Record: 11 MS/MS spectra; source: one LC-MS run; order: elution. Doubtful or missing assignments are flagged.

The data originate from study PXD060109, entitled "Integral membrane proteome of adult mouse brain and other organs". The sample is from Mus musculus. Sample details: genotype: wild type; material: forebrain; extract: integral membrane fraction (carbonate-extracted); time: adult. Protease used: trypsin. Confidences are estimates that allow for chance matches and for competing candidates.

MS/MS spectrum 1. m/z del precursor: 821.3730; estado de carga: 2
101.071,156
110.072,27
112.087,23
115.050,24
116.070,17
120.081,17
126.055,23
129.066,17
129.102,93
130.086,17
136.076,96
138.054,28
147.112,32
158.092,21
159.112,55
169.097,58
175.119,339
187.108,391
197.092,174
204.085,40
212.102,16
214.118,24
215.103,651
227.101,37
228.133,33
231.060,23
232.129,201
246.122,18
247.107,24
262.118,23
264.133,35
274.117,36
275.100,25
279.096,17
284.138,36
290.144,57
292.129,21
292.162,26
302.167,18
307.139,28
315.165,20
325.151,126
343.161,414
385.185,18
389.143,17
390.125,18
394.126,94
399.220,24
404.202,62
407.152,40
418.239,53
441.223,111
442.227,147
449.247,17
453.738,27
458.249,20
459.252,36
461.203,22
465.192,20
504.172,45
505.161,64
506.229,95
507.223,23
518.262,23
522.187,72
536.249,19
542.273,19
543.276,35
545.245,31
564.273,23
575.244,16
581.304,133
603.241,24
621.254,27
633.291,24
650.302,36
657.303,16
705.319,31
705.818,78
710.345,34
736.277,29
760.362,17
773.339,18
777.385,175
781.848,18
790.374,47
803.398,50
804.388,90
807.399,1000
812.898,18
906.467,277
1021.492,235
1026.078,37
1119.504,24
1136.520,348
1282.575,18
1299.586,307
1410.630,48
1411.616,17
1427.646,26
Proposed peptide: [Formyl]-SVQYDDVPEYKDR, very likely, 85%; else S[Formyl]VQYDDVPEYKDR, long shot, 5%
The doubt is over which residue is modified.
Bonds covered: 11 of 12; Protein's organism: Mus musculus
Ion assignments for the leading candidate: 101.071 imm(Q), 112.087 imm(R-NH3), 136.076 imm(Y), 158.092 y1-NH3, 175.119 y1, 187.108 a2, 197.092 b2-H2O, 215.103 b2, 227.101 internal-PE, 228.133 internal-VQ, 231.060 internal-DD, 264.133 internal-QY-CO, 279.096 internal-YD, 290.144 y2, 292.129 internal-QY, 315.165 a3, 325.151 b3-H2O, 343.161 b3, 394.126 internal-YDD, 404.202 y6 2+, 418.239 y3, 453.738 y7 2+, 506.229 b4, 518.262 internal-PEYK, 522.187 internal-QYDD, 564.273 y4-NH3, 581.304 y4, 603.241 b5-H2O, 621.254 b5, 633.291 internal-PEYKD, 650.302 y10 2+, 705.319 y11-H2O 2+, 705.818 y11-NH3 2+, 710.345 y5, 736.277 b6, 790.374 y6-NH3, 807.399 y6, 906.467 y7, 1021.492 y8, 1119.504 y9-NH3, 1136.520 y9, 1299.586 y10, 1410.630 y11-NH3, 1427.646 y11

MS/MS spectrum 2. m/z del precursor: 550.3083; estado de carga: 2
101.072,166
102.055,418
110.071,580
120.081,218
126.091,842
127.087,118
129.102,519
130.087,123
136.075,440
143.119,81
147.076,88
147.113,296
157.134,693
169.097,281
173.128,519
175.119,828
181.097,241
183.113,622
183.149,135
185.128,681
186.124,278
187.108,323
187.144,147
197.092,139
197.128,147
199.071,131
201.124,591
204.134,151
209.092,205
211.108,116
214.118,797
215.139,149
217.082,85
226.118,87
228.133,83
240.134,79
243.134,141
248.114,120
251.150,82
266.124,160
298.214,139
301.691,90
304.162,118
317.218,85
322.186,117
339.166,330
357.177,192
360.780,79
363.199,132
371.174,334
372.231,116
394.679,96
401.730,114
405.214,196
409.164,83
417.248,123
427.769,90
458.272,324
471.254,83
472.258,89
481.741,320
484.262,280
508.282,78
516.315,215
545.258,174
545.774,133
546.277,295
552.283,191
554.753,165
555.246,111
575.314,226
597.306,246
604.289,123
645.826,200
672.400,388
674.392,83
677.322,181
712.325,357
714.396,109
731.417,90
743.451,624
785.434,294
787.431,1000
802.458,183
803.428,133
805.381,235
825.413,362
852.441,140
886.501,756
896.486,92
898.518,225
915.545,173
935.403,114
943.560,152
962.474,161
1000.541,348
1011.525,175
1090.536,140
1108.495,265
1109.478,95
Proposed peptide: VNVDK[Formyl]VLER, very likely, 90%
Bonds covered: 8 of 8
Ion assignments: 102.055 imm(E), 175.119 y1, 186.124 a2, 197.092 b2-NH3, 214.118 b2, 304.162 y2, 417.248 y3, 516.315 y4, 672.400 y5, 787.431 y6, 886.501 y7, 1000.541 y8

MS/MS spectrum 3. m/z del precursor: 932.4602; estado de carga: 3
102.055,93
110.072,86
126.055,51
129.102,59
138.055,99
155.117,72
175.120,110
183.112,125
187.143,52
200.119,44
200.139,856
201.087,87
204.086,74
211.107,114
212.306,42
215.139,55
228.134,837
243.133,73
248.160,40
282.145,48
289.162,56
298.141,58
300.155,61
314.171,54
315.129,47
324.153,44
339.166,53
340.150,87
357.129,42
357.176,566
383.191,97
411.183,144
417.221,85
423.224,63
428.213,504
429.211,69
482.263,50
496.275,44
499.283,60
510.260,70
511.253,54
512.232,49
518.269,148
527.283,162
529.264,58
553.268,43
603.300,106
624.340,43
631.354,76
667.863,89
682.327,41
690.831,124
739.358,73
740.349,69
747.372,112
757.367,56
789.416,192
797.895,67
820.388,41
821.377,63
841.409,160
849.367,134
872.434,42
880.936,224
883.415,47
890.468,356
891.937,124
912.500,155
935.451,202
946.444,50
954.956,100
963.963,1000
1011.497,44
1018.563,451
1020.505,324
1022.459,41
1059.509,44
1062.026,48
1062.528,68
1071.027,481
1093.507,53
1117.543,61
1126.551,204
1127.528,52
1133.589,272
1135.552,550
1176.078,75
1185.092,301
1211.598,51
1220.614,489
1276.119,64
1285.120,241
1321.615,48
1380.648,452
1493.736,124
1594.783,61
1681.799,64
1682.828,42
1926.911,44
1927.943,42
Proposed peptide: NLEAVETLGSTSVIC[Carbamidomethyl]SDKTGTLTQNR picked at isotope +1, very likely, 90%
Bonds covered: 17 of 25; Protein's organism: Mus musculus
Ion assignments: 102.055 imm(E), 175.120 y1, 187.143 internal-TL-CO, 200.139 a2, 201.087 internal-EA, 211.107 b2-NH3, 215.139 internal-TL, 228.134 b2, 243.133 internal-LE, 282.145 internal-EAV-H2O, 289.162 y2, 300.155 internal-EAV, 314.171 internal-LEA, 339.166 b3-H2O, 340.150 b3-NH3, 357.176 b3, 411.183 b4-NH3, 417.221 y3, 428.213 b4, 510.260 b5-NH3, 518.269 y4, 527.283 b5, 631.354 y5, 682.327 y12-NH3 2+, 690.831 y12 2+, 739.358 b7-H2O, 740.349 b7-NH3, 747.372 y13 2+, 757.367 b7, 789.416 y7, 890.468 y8, 1018.563 y9, 1133.589 y10, 1220.614 y11, 1380.648 y12, 1493.736 y13

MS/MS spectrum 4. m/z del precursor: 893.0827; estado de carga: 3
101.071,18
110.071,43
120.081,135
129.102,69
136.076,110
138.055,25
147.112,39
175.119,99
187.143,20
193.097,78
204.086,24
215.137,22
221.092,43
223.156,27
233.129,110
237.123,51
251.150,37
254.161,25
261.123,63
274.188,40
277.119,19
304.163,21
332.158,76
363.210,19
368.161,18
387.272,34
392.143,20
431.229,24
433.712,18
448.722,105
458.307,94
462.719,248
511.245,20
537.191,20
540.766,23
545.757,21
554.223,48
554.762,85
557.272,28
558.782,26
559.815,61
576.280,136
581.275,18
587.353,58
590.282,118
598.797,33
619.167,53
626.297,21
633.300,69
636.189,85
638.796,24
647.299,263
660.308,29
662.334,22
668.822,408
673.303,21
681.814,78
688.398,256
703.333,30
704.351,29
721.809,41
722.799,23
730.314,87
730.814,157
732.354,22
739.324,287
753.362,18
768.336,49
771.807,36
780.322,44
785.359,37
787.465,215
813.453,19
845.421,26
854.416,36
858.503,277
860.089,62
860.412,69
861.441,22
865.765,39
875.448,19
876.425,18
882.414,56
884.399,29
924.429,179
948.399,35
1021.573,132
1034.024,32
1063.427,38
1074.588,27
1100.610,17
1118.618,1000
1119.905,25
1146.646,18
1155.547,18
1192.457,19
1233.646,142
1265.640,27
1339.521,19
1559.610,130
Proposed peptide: GYFEDRRPSANC[Trioxidation]DPYAVTEAIVR, very likely, 90%
Bonds covered: 19 of 22
Ion assignments: 120.081 imm(F), 136.076 imm(Y), 175.119 y1, 193.097 a2, 221.092 b2, 233.129 internal-PY-CO, 254.161 internal-RP, 261.123 internal-PY, 274.188 y2, 277.119 internal-FE, 332.158 internal-PYA, 368.161 b3, 387.272 y3, 392.143 internal-FED, 431.229 internal-PYAV, 458.307 y4, 462.719 b7 2+, 511.245 b8 2+, 545.757 b9-H2O 2+, 554.762 b9 2+, 559.815 y10 2+, 581.275 b10-H2O 2+, 587.353 y5, 590.282 b10 2+, 636.189 internal-PSANC[Trioxidation]D, 638.796 b11-NH3 2+, 647.299 b11 2+, 688.398 y6, 722.799 b12 2+, 768.336 b6, 771.807 b13-NH3 2+, 780.322 b13 2+, 785.359 y14 2+, 787.465 y7, 858.503 y8, 924.429 b7, 1021.573 y9, 1100.610 y10-H2O, 1118.618 y10, 1155.547 y20 2+, 1233.646 y11, 1559.610 b13

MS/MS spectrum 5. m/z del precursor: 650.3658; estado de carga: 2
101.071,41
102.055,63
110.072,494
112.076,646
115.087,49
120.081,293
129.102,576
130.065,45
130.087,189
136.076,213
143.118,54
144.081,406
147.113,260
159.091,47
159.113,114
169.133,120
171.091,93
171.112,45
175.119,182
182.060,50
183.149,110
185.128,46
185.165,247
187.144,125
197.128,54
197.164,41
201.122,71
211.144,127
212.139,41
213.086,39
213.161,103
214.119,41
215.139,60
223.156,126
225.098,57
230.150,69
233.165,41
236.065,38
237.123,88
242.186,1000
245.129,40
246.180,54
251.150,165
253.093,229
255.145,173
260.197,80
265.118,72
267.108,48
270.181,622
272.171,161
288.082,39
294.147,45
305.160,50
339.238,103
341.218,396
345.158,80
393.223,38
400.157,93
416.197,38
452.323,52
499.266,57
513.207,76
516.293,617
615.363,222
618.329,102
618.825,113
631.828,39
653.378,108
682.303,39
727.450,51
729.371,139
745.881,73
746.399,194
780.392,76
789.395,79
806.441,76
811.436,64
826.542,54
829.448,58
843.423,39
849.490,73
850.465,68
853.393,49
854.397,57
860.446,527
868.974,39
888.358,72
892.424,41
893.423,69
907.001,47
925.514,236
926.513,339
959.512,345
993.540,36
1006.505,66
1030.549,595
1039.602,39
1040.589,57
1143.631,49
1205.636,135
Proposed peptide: K[Formyl]LAVNMVPFPR, very likely, 90%
Bonds covered: 9 of 10
Ion assignments: 120.081 imm(F), 129.102 a1, 143.118 internal-AV-CO, 169.133 internal-VP-CO, 171.112 internal-AV, 175.119 y1, 185.128 internal-LA, 197.128 internal-VP, 214.119 internal-VN, 242.186 a2, 245.129 internal-PF, 255.145 y2-NH3, 270.181 b2, 272.171 y2, 341.218 b3, 345.158 internal-VNM, 416.197 internal-AVNM, 499.266 y4-NH3, 516.293 y4, 615.363 y5, 729.371 y6-NH3, 746.399 y6, 843.423 y7-NH3, 860.446 y7, 959.512 y8, 1030.549 y9, 1143.631 y10

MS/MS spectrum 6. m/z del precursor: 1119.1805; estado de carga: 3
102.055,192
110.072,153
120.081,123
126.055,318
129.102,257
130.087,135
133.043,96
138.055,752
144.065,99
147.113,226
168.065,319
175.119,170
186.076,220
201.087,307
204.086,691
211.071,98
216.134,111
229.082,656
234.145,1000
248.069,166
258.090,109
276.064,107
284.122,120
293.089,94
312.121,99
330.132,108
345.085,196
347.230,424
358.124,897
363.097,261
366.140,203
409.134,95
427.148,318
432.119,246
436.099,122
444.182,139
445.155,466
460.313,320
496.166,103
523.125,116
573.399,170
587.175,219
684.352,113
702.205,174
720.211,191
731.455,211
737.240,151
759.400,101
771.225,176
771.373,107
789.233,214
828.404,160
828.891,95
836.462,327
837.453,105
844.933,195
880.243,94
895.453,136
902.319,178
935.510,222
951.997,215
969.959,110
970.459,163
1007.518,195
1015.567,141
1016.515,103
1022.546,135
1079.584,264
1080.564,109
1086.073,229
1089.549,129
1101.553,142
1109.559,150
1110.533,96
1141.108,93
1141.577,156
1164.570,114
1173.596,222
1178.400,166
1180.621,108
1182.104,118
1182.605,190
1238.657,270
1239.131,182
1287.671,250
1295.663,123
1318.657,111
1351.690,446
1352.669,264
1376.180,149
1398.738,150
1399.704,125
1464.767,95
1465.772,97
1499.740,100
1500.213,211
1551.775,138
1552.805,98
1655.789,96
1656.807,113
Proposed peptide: [Formyl]-EAESC[Carbamidomethyl]DC[Carbamidomethyl]LQGFQLTHSLGGGTGSGM[Oxidation]GTLLISK, very likely, 90%
Bonds covered: 23 of 31
Ion assignments: 102.055 imm(E), 110.072 imm(H), 120.081 imm(F), 129.102 y1-H2O, 130.087 y1-NH3, 133.043 imm(C(cam)), 147.113 y1, 201.087 a2, 211.071 b2-H2O, 216.134 y2-H2O, 229.082 b2, 234.145 y2, 248.069 internal-SC[Carbamidomethyl], 276.064 internal-C[Carbamidomethyl]D, 330.132 a3, 345.085 internal-SC[Carbamidomethyl]D-H2O, 347.230 y3, 358.124 b3, 363.097 internal-SC[Carbamidomethyl]D, 427.148 b4-H2O, 445.155 b4, 460.313 y4, 523.125 internal-SC[Carbamidomethyl]DC[Carbamidomethyl], 573.399 y5, 587.175 b5-H2O, 702.205 b6-H2O, 720.211 b6, 731.455 y7, 844.933 y18 2+, 880.243 b7, 895.453 y19 2+, 935.510 y9, 951.997 y20 2+, 1007.518 y21-NH3 2+, 1022.546 y10, 1079.584 y11, 1080.564 y22-H2O 2+, 1089.549 y22 2+, 1109.559 y23-NH3 2+, 1173.596 y24-NH3 2+, 1178.400 b10, 1180.621 y12, 1182.104 y24 2+, 1182.605 y24 2+ isotope, 1238.657 y25 2+, 1318.657 y26 2+, 1351.690 y15, 1376.180 y27 2+, 1464.767 y16, 1465.772 y16 isotope

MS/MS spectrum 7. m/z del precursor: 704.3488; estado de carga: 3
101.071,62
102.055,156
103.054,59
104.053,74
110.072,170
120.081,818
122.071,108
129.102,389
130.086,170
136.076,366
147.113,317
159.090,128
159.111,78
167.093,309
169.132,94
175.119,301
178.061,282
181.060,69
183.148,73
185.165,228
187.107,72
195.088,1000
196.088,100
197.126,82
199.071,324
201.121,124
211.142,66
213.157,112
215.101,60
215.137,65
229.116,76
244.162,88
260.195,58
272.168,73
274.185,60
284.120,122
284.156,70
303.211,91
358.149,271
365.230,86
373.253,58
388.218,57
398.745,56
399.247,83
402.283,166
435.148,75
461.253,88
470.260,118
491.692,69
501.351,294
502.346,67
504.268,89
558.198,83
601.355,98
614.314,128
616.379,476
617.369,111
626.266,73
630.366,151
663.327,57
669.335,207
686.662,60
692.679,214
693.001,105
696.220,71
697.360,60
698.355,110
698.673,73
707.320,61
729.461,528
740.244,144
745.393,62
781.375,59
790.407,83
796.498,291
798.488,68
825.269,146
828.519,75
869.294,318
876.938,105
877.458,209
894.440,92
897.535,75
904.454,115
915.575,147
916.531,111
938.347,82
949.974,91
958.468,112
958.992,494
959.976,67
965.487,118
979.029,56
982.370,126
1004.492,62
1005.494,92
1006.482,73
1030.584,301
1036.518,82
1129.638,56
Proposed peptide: GHYTEGAELVDSVLDVVRK with an aluminium ion in place of three protons (+23.958 Da) (unlocalised), very likely, 90%
Ion assignments: 102.055 imm(E), 110.072 imm(H), 129.102 y1-H2O, 130.086 y1-NH3, 136.076 imm(Y), 147.113 y1, 159.111 internal-SV-CO, 167.093 a2, 185.165 internal-LV-CO, 187.107 internal-SV, 195.088 b2, 201.121 internal-LD-CO, 213.157 internal-LV, 215.101 internal-VD, 229.116 internal-LD, 303.211 y2, 358.149 b3, 365.230 y6 2+, 402.283 y3, 435.148 b8 2+, 491.692 b9 2+, 501.351 y4, 616.379 y5, 698.355 parent-H2O 3+, 698.673 parent-NH3 3+, 729.461 y6, 828.519 y7, 869.294 b8, 877.458 y16 2+, 897.535 y8-H2O, 915.575 y8, 949.974 y17-H2O 2+, 958.992 y17 2+, 982.370 b9, 1030.584 y9, 1129.638 y10

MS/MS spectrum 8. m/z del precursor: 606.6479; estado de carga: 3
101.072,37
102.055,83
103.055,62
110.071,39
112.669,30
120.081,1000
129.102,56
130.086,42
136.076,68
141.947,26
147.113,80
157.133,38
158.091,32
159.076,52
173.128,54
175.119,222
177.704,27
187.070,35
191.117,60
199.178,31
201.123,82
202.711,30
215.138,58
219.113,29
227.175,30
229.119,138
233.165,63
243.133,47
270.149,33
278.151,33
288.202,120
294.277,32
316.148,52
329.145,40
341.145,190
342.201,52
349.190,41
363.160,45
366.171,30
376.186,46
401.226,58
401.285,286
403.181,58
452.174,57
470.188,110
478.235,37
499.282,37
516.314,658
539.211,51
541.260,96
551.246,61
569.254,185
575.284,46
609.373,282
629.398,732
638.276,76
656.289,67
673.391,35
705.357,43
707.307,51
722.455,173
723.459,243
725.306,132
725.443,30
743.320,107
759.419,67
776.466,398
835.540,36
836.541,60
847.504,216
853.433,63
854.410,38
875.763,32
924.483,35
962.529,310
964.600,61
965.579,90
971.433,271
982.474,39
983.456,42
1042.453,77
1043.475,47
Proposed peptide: KN[Ammonia-loss]DEVSSLDAFLDLIR, likely, 70%
Ion assignments: 102.055 imm(E), 120.081 imm(F), 158.091 y1-NH3, 159.076 internal-DA-CO, 173.128 internal-SL-CO, 175.119 y1, 187.070 internal-DA, 191.117 internal-AF-CO, 199.178 internal-LI-CO, 201.123 internal-SL, 219.113 internal-AF, 227.175 internal-LI, 229.119 internal-EV, 288.202 y2, 316.148 internal-EVS, 341.145 b3, 342.201 internal-LDL, 363.160 b7-H2O 2+, 376.186 internal-FLD, 401.285 y3, 403.181 internal-EVSS, 452.174 b4-H2O, 470.188 b4, 499.282 y4-NH3, 516.314 y4, 541.260 a5, 551.246 b5-H2O, 569.254 b5, 629.398 y5, 638.276 b6-H2O, 656.289 b6, 725.306 b7-H2O, 743.320 b7, 776.466 y6, 847.504 y7, 962.529 y8, 971.433 b9

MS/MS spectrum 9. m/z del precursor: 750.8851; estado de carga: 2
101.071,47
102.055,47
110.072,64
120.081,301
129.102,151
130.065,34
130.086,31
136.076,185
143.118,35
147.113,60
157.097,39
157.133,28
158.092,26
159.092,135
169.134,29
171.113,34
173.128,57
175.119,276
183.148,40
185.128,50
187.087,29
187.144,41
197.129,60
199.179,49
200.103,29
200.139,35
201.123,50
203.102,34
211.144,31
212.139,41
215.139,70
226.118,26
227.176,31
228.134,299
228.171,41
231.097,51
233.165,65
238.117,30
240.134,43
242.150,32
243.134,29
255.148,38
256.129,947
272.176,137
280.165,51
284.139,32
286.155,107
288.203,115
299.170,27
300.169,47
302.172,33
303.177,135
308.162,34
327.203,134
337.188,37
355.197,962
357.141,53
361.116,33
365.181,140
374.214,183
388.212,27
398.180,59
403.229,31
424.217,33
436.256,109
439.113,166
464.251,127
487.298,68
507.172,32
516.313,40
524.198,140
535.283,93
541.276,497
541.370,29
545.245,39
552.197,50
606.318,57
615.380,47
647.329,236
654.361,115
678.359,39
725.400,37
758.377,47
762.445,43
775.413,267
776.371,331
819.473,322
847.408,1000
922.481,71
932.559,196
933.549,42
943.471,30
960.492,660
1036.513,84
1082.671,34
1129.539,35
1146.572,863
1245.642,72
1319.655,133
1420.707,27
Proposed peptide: [Formyl]-NIVWIAEC[Carbamidomethyl]IAQR, very likely, 90%
Bonds covered: 10 of 11; Protein's organism: Mus musculus
Ion assignments: 101.071 imm(Q), 102.055 imm(E), 157.133 internal-IA-CO, 158.092 y1-NH3, 159.092 imm(W), 175.119 y1, 185.128 internal-IA, 200.103 internal-AQ, 228.134 a2, 238.117 b2-H2O, 256.129 b2, 272.176 internal-WI-CO, 286.155 internal-VW, 300.169 internal-WI, 303.177 y2, 327.203 a3, 337.188 b3-H2O, 355.197 b3, 361.116 internal-AEC[Carbamidomethyl], 374.214 y3, 487.298 y4, 541.276 b4, 647.329 y5, 654.361 b5, 725.400 b6, 776.371 y6, 847.408 y7, 943.471 y8-NH3, 960.492 y8, 1129.539 y9-NH3, 1146.572 y9, 1245.642 y10

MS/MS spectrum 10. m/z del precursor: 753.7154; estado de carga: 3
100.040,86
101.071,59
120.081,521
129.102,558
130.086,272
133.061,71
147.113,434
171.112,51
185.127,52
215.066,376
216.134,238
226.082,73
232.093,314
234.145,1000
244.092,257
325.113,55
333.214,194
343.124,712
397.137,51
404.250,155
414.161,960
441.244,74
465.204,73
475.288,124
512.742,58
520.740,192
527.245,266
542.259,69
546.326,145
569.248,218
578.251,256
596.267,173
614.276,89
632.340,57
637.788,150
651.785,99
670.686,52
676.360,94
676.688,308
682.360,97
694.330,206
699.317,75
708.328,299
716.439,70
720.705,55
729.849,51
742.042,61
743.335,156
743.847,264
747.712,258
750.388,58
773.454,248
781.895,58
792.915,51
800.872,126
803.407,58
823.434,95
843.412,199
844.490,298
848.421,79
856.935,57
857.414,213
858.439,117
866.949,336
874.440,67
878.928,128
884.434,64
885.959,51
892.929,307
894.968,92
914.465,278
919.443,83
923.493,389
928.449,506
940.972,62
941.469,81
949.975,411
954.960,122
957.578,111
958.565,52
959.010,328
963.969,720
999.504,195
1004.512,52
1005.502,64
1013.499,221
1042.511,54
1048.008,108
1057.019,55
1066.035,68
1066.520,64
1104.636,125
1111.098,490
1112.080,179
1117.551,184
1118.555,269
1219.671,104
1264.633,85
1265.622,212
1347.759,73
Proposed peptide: GDQALS[Phospho]FLKDFLAGGIAAAVSK, likely, 70%
Ion assignments: 101.071 imm(Q), 120.081 imm(F), 129.102 y1-H2O, 130.086 y1-NH3, 147.113 y1, 171.112 internal-GI, 185.127 internal-AL, 216.134 y2-H2O, 234.145 y2, 244.092 internal-DQ, 333.214 y3, 404.250 y4, 475.288 y5, 520.740 b9 2+, 546.326 y6, 569.248 b10-H2O 2+, 578.251 b10 2+, 651.785 b11 2+, 699.317 b12-H2O 2+, 708.328 b12 2+, 716.439 y8, 743.847 b13 2+, 747.712 parent-H2O 3+, 773.454 y9, 800.872 b15 2+, 844.490 y10, 848.421 b16-H2O 2+, 857.414 b16 2+, 884.434 b17-NH3 2+, 892.929 b17 2+, 919.443 b18-H2O 2+, 928.449 b18 2+, 954.960 b19-H2O 2+, 957.578 y11, 963.969 b19 2+, 1004.512 b20-H2O 2+, 1013.499 b20 2+, 1048.008 b21-H2O 2+, 1057.019 b21 2+, 1104.636 y12, 1219.671 y13, 1347.759 y14

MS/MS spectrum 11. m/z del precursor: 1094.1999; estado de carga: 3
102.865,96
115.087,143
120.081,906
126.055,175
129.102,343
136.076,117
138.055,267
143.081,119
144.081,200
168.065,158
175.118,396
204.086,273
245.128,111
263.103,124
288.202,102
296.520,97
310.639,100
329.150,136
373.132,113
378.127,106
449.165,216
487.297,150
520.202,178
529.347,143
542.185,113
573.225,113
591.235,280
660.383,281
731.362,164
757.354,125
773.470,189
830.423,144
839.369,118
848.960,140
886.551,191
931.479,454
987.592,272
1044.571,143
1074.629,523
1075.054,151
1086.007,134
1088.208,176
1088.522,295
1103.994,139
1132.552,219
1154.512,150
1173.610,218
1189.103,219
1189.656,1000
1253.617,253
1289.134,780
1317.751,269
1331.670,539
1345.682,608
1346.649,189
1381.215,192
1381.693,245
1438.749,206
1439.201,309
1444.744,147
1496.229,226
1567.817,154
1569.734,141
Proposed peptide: AAFDDAIAELDTLSEESYKDSTLIMQLLR + a sodium ion in place of a proton (+21.982 Da) (site open), very likely, 90%
Protein's organism: Mus musculus
Ion assignments: 115.087 a2, 120.081 imm(F), 136.076 imm(Y), 143.081 b2, 175.118 y1, 263.103 internal-FD, 288.202 y2, 378.127 internal-FDD, 449.165 internal-AFDD, 520.202 b5, 529.347 y4, 573.225 b6-H2O, 591.235 b6, 660.383 y5, 757.354 b8-H2O, 773.470 y6, 848.960 y14 2+, 886.551 y7, 987.592 y8, 1074.629 y9, 1075.054 y18 2+, 1088.208 parent-H2O 3+, 1088.522 parent-NH3 3+, 1103.994 b20 2+, 1132.552 y19 2+, 1189.103 y20 2+, 1189.656 y10, 1253.617 y21 2+, 1289.134 y22 2+, 1317.751 y11, 1345.682 y23 2+, 1346.649 b13, 1381.215 y24 2+, 1496.229 y26 2+, 1569.734 y27 2+